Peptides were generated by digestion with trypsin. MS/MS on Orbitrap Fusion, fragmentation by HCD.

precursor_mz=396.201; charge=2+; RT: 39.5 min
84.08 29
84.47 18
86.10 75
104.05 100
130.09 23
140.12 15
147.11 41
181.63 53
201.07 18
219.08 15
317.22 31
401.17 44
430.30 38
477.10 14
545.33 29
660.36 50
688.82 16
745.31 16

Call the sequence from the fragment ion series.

The neutral mass calculated from the precursor m/z 396.201 and charge 2+ is 790.387 Da.

From the C-terminus, the y series, with water plus one proton (19.018) as its origin:
y1 147.11: +128.09 = K
y3 317.22: +170.11 = a gap that could be A + V, or G + L/I
y4 430.30: +113.08 = L/I
y5 545.33: +115.03 = D
y6 660.36: +115.03 = D
From: last y ion; to: whole peptide (MH+); difference: 131.03 = M

Sequence with mass gaps: MDDL{170.11}K. Leu and Ile weigh the same, so both are written L.

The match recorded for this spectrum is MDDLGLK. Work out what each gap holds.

170.11: GL, 170.106 by calculation
Total: 790.389 Da calculated, 790.387 Da from the precursor.

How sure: secure
Peak annotations: {"84.08": "immonium K-NH3", "86.10": "immonium L/I", "104.05": "immonium M", "130.09": "y1-NH3", "147.11": "y1", "219.08": "a2", "317.22": "y3", "401.17": "internal-DDLG", "430.30": "y4", "545.33": "y5", "660.36": "y6"}